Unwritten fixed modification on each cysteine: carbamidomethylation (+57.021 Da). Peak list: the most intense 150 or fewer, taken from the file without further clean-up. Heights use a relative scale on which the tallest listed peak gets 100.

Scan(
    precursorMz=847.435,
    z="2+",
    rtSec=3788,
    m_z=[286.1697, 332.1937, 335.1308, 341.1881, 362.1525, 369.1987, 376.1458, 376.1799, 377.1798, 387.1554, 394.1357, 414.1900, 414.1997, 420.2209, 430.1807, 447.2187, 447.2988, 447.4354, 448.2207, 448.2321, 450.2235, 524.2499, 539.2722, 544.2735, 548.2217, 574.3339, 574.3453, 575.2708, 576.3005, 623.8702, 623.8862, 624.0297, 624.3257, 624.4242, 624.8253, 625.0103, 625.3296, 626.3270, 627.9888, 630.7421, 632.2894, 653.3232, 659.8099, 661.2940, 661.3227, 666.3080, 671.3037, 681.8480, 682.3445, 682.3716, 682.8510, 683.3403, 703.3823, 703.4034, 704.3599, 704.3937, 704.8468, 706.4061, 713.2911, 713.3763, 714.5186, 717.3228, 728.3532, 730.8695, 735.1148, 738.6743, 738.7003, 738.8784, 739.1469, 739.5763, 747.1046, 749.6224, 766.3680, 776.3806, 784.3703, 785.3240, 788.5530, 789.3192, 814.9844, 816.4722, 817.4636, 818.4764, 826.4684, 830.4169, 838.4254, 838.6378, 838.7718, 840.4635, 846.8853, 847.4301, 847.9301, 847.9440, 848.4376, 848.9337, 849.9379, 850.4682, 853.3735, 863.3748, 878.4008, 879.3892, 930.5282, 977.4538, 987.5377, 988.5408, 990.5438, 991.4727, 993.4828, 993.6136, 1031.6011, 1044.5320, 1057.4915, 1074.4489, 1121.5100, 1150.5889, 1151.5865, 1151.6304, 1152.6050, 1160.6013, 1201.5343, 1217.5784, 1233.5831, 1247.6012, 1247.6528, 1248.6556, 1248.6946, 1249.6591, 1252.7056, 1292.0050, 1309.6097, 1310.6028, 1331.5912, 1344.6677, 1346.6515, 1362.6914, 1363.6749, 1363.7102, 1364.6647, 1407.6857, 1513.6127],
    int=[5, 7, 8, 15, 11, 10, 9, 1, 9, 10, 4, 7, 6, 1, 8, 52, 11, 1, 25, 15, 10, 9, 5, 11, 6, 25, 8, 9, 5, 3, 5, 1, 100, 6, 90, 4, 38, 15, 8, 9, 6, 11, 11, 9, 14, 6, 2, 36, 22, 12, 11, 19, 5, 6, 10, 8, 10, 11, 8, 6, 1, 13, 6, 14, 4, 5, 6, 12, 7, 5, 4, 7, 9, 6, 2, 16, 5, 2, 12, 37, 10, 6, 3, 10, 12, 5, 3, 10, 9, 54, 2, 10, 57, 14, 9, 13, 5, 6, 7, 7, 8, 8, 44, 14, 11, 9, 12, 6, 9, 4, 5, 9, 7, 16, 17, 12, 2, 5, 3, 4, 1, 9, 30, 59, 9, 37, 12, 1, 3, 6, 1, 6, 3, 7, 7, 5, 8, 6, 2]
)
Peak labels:
574.3453	y5+
703.4034	y6+
816.4722	y7+
930.5282	y8+
987.5377	y9+
1150.5889	y10+
1247.6528	y11+
624.3257	y11++
1362.6914	y12+
681.8480	y12++
332.1937	b3+
447.2187	b4+
544.2735	b5+
878.4008	b8+
991.4727	b9+
1344.6677	y12-H2O+
838.4254	p-H2O++
847.4301	p++
335.1308	internal YGN
376.1458	internal DPY
448.2207	b4+ isotope
624.8253	y11++ isotope
625.3296	y11++ 2nd isotope
682.3445	y12++ isotope
682.8510	y12++ 2nd isotope
847.9301	p++ isotope
988.5408	y9+ isotope
1151.5865	y10+ isotope
Suggested sequence: AFLDPYGNLEQSVLK [secure]
Chemical formula: C78H120N18O24 | Theoretical neutral mass: 1692.8723 Da | Share of listed intensity explained: 42% | Bonds covered: 8 of 14 | Neutral mass: 1692.855 Da | Residues whose order the peaks leave open: A1-L3, Q11-K15

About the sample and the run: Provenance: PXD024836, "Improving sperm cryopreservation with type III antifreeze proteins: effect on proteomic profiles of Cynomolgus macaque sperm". Recorded for this sample: organism: Macaca fascicularis; material: sperm. Protease used: trypsin. Acquisition was done on timsTOF Pro.